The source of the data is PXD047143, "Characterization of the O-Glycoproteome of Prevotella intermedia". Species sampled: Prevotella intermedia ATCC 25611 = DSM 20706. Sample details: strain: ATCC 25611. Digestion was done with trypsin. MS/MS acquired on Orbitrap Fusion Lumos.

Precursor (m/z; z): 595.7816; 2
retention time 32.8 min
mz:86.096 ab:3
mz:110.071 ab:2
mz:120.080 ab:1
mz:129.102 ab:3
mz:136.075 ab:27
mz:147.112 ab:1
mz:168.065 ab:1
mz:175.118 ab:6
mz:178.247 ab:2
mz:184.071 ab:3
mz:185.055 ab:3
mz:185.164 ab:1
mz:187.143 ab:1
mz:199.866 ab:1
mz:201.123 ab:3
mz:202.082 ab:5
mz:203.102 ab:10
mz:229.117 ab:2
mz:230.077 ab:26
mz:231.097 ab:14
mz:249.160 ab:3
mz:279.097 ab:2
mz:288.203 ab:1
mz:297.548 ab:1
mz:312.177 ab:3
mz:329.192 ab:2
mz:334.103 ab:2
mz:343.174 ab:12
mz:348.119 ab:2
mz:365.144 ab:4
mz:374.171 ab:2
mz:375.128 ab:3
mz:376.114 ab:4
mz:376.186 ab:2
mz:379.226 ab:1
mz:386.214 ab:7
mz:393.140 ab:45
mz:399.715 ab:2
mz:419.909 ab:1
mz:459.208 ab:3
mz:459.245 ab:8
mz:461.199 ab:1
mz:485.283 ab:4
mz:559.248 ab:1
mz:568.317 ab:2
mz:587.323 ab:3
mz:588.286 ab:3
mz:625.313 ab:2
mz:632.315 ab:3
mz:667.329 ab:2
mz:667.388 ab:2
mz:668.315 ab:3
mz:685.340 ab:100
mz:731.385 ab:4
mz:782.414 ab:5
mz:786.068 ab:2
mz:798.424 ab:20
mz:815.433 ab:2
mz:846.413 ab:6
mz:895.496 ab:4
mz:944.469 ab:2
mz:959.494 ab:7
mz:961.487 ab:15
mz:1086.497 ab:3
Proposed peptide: NDYLPEFHR (prob. 99%)
Monoisotopic mass: 1189.5516 Da
Precursor error: -2.5 ppm
Intensity explained: 71%
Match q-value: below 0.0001
Stretches of unproven order: N1-D2
What each peak is: 175.118: y(1), 312.177: y(2), 459.245: y(3), 588.286: y(4), 685.340: y(5), 343.174: y(5)^2+, 798.424: y(6), 399.715: y(6)^2+, 961.487: y(7), 230.077: b(2), 393.140: b(3), 667.329: y(5)-H2O, 668.315: y(5)-NH3, 944.469: y(7)-NH3, 375.128: b(3)-H2O, 376.114: b(3)-NH3, 202.082: a(2), 365.144: a(3), 279.097: int DY, 374.171: int PEF, 86.096: imm. L/I, 110.071: imm. H, 120.080: imm. F, 136.075: imm. Y
Likely interfering peptide: TELDVM(ox)VGPGR [z=2] - 231.097: b(2), 329.192: y(3), 386.214: y(4), 459.208: b(4), 485.283: y(5), 632.315: y(6), 731.385: y(7), 846.413: y(8), 959.494: y(9)